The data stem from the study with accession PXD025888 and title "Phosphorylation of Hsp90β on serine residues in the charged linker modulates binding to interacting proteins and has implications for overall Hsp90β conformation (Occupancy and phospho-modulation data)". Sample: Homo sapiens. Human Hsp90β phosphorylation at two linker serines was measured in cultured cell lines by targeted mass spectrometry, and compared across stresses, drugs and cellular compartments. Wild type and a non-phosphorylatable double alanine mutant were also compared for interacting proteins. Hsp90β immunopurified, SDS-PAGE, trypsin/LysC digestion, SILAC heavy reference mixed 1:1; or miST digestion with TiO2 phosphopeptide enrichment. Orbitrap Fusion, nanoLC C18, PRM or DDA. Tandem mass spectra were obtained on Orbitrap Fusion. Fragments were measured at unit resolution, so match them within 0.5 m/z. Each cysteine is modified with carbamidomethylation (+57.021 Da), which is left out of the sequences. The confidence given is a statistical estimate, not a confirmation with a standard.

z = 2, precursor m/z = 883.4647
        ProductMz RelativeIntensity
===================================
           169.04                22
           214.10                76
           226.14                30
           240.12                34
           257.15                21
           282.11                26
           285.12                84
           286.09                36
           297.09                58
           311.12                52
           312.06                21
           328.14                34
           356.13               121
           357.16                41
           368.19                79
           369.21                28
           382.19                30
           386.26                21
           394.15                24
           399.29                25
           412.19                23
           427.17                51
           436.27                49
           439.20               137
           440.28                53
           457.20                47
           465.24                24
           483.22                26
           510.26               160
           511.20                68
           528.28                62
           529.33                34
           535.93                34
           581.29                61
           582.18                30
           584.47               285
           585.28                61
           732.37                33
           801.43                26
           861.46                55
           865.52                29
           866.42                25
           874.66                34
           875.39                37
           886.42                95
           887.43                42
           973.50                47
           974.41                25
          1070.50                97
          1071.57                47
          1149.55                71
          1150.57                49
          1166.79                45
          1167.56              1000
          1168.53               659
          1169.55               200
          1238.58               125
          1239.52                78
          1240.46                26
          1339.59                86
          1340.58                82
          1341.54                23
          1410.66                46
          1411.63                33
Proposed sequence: AAAAAATAPPSPGPAQPGPR(+10.01) 0.99
Modified residues: a heavy SILAC label on R20
Theoretical neutral mass: 1764.9146 Da
Precursor error: +0.1 ppm
Taxon: Homo sapiens
Observed mass: 1764.915 Da
Matched peaks: 214.10 -> b3+, 257.15 -> a4+, 282.11 -> y2+, 285.12 -> b4+, 328.14 -> a5+, 356.13 -> b5+, 357.16 -> b5+ M+1, 399.29 -> a6+, 427.17 -> b6+, 436.27 -> y4+, 510.26 -> b7-H2O+, 528.28 -> b7+, 581.29 -> b8-H2O+, 582.18 -> b8-H2O+ M+1, 584.47 -> y12++, 732.37 -> y7+, 886.42 -> y9+, 887.43 -> y9+ M+1, 973.50 -> y10+, 974.41 -> y10+ M+1, 1070.50 -> y11+, 1071.57 -> y11+ M+1, 1149.55 -> y12-H2O+, 1167.56 -> y12+, 1168.53 -> y12+ M+1, 1238.58 -> y13+, 1239.52 -> y13+ M+1, 1339.59 -> y14+, 1340.58 -> y14+ M+1